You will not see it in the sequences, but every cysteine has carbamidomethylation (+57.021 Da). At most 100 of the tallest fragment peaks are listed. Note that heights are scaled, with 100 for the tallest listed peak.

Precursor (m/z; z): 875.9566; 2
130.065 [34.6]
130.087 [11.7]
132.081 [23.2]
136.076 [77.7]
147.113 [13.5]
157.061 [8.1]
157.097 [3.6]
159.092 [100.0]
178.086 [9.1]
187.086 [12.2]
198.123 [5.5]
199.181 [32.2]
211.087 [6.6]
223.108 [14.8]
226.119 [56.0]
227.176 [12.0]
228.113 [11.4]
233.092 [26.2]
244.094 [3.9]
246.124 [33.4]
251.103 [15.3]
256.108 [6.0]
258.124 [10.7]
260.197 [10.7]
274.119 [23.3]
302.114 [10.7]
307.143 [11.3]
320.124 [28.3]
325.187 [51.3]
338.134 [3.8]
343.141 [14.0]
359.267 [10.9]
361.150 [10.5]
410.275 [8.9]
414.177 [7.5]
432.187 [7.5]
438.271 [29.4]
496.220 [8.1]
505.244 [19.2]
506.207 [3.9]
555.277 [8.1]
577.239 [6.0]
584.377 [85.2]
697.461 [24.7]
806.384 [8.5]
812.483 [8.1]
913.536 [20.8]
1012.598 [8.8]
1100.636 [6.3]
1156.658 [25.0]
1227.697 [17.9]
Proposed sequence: YSSWAGSVTDLPQVIK
Confidence in the match: 0.99
Theoretical neutral mass: 1749.8938 Da
Mass error: +2.8 ppm
Matched intensity: 76%
Backbone bonds with an ion: 12 of 15
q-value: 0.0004
From protein: Complement component C7 (C7, A0A9L0TLN0)
Residues the ladder does not order: Y1-S2, G6-S7, P12-Q13
Fragment annotation: 130.087 is y1-NH3, 136.076 is imm. Y, 147.113 is y1, 159.092 is imm. W, 198.123 is int. PQ-CO, 223.108 is a2, 226.119 is int. PQ, 233.092 is b2-H2O, 246.124 is int. SW-CO, 251.103 is b2, 256.108 is int. SW-H2O, 258.124 is int. WA, 260.197 is y2, 274.119 is int. SW, 320.124 is b3-H2O, 325.187 is int. PQV, 338.134 is b3, 343.141 is int. SSW-H2O, 359.267 is y3, 361.150 is int. SSW, 432.187 is int. SSWA, 438.271 is int. LPQV, 506.207 is b4-H2O, 577.239 is b5-H2O, 584.377 is y5, 697.461 is y6, 812.483 is y7, 913.536 is y8, 1012.598 is y9, 1156.658 is y11, 1227.697 is y12

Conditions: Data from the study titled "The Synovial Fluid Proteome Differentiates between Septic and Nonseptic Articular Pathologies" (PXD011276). Organism(s): Equus caballus. Recorded for this sample: material: synovial fluid; health: healthy; collection: post mortem, abattoir; extract: ProteoMiner low-abundance protein enrichment, on-bead tryptic digest. Digestion protease: trypsin. Acquired on Q Exactive.